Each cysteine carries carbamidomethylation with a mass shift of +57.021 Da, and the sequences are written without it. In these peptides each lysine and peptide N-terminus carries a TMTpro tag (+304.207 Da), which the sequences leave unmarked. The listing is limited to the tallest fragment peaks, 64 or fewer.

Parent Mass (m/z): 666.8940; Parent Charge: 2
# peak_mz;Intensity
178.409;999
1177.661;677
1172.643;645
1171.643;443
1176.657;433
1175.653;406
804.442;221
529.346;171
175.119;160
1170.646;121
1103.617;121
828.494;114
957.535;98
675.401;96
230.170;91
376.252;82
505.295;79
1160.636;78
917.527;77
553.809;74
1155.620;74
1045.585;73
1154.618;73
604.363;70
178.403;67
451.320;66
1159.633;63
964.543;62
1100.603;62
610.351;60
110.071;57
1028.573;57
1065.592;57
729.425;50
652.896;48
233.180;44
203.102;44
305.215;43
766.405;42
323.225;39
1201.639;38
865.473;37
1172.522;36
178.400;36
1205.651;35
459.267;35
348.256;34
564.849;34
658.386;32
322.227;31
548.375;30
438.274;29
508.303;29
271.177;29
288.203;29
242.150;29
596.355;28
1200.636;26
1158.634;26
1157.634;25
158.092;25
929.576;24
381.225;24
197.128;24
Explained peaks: y1 (175.119), y2 (288.203), y4 (529.346), y5 (658.386), y6 (729.425), y7 (828.494), y8 (957.535), b1 (376.252), b2 (505.295), b3 (604.363), b4 (675.401), b5 (804.442), b6 (917.527), b7 (1045.585), y1-NH3 (158.092), y2-NH3 (271.177), a1 (348.256), intact tag (305.215)
Peptide call: AEVAELQLR - very high, 99%
Formula: C52[13C]7H102N14[15N]2O18
Error: +0.1 ppm
Intensity explained: 21%
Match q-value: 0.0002
Stretches of unproven order: none

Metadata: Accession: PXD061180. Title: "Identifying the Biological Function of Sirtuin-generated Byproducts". The sample is from Homo sapiens. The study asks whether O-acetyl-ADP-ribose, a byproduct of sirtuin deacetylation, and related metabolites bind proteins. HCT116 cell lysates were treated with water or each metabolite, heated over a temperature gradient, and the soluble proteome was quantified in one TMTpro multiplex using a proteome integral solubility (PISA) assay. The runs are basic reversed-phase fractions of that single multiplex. Experimental condition: strain: HCT116; material: cell lysate; extract: soluble fraction after 48-58 °C heat gradient; multiplexed treatments: water control, O-acetyl-ADP-ribose, ADP-ribose, nicotinamide, NAD, AMP (1 mM each). Digestion of the proteins employed trypsin. Run on Orbitrap Fusion Lumos, fragmented with HCD.